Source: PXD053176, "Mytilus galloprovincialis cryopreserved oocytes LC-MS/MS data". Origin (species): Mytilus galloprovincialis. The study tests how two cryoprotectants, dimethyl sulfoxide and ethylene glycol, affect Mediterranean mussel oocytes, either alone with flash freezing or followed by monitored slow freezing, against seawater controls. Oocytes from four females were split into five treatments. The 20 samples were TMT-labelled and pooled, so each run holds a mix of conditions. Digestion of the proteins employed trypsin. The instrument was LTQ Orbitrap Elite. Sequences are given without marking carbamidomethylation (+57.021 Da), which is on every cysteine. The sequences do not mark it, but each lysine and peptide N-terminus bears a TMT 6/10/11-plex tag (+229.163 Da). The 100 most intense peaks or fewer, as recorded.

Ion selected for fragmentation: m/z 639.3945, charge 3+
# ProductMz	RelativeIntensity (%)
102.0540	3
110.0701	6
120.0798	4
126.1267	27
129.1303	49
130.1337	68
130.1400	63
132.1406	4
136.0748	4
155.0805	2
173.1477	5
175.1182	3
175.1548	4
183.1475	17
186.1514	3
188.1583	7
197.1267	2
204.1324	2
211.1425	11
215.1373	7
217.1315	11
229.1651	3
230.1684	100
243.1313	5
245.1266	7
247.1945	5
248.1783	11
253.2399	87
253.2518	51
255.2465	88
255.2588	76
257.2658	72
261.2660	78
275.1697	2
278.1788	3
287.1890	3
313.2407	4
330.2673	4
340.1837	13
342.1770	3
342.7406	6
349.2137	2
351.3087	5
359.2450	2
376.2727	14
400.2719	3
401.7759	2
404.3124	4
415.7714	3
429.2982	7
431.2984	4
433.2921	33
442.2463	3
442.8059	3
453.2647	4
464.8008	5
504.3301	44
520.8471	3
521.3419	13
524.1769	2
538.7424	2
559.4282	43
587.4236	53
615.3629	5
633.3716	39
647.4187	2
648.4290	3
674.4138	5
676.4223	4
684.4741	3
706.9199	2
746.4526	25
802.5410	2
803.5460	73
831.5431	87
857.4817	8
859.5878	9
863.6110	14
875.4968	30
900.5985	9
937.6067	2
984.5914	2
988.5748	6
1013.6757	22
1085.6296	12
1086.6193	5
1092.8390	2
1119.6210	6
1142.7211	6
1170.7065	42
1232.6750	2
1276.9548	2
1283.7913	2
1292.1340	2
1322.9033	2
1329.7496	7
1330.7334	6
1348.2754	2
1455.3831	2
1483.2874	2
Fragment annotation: 376.27: y1, 433.29: y2, 504.33: y3, 633.37: y4, 746.45: y5, 875.50: y6, 988.57: y7, 1085.63: y8, 1329.75: y10, 587.42: b1, 684.47: b2, 342.74: b2++, 831.54: b3, 464.80: b4++, 521.34: b5++, 1170.71: b6, 1283.79: b7, 706.92: b8++, 359.25: y1-NH3, 615.36: y4-H2O, 857.48: y6-H2O, 559.43: a1, 803.55: a3, 1142.72: a6, 340.18: PIE internal, 342.18: PFP internal, 453.26: PIEL internal, 102.05: immonium E, 120.08: immonium F, 230.17: tag ion, 126.13: reporter ion, 129.13: reporter ion, 130.13: reporter ion, 130.14: reporter ion
Call: KPFPIELEAGK 0.99
Molecular formula: C82[13C]12H153N16[15N]3O22
Calculated mass: 1915.1751 Da
Precursor error: -7.0 ppm
Matched intensity: 55%
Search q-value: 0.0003
Order not shown by the fragments: none